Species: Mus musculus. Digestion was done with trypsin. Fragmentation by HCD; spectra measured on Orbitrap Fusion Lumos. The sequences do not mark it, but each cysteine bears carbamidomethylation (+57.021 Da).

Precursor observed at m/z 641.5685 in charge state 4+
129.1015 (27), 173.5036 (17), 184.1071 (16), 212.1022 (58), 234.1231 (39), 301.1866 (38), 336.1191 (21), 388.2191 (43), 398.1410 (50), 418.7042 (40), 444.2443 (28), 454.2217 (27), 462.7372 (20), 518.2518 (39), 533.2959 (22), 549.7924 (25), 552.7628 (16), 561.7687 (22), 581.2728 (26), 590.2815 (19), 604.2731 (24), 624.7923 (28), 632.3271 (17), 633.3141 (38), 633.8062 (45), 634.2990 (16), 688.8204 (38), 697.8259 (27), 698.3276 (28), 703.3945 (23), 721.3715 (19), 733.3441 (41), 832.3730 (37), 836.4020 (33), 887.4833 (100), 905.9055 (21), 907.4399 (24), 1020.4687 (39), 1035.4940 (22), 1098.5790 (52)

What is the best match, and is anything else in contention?
REHANIDAQSGSQAPNPSTTISPGK [confident]

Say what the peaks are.
887.4833 [y9]; 212.1022 [int(PN)]; 1098.5790 [y11]; 388.2191 [y4]; 733.3441 [b14²⁺]; 418.7042 [b7²⁺]; 518.2518 [b9²⁺]; 688.8204 [b13-H2O²⁺]; 301.1866 [y3]; 836.4020 [b7]; 444.2443 [y9²⁺]; 624.7923 [b12-H2O²⁺]; 698.3276 [b13²⁺ iso1]; 129.1015 [y1-H2O]; 697.8259 [b13²⁺]; 454.2217 [b8²⁺]; 581.2728 [b11-H2O²⁺]; 549.7924 [y11²⁺]; 907.4399 [b8]; 703.3945 [y7]; 561.7687 [b10²⁺]; 1035.4940 [b9]; 590.2815 [b11²⁺]; 721.3715 [b6]; 184.1071 [int(PN-CO)]; 552.7628 [b10-H2O²⁺]